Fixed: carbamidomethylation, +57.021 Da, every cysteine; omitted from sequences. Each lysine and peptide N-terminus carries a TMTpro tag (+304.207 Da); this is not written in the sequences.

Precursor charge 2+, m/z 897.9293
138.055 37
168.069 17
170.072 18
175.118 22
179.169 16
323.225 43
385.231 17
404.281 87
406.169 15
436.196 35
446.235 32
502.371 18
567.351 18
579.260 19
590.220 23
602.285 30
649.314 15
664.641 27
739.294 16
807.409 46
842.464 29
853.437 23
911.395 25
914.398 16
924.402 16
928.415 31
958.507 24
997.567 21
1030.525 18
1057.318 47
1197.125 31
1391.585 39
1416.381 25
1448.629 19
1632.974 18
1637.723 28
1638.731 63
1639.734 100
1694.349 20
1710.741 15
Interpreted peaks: 175.118 -> y1; 404.281 -> b1; 436.196 -> y3; 567.351 -> b2; 1030.525 -> b5; 1391.585 -> y10
Candidate: VYWNYQNSTCR [almost certain]
Modified residues: only the fixed ones | Matched intensity: 19% | Bonds covered: 5 of 10 | Termini: one end was not made by the enzyme

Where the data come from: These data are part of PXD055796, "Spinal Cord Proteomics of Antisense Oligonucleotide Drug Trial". Derived from Homo sapiens. The sample: run type: fraction series; material: spinal cord tissue; extract: high-pH reversed-phase peptide fraction; fraction: 06. The sample was digested using trypsin. Spectra from Orbitrap Astral, fragmentation method HCD.